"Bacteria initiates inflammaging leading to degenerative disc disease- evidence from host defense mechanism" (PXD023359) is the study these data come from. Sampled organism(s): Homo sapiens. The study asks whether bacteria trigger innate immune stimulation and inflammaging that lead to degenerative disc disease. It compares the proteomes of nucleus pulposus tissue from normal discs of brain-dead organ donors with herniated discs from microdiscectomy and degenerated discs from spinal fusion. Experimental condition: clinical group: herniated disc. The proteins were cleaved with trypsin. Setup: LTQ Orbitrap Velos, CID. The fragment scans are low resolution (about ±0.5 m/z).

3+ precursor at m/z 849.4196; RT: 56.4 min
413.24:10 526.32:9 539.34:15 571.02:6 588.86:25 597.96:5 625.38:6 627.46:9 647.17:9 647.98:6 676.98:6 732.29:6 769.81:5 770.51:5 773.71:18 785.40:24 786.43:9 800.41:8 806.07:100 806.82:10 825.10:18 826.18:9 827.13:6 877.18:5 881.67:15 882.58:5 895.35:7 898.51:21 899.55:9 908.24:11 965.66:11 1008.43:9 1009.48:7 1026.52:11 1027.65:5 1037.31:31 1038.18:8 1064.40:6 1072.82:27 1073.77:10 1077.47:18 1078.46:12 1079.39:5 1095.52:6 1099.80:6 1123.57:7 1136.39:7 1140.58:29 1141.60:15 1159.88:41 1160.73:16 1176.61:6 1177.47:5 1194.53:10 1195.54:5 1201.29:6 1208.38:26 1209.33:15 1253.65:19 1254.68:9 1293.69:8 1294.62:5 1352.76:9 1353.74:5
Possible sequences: not identified
Precursor neutral mass: 2545.237 Da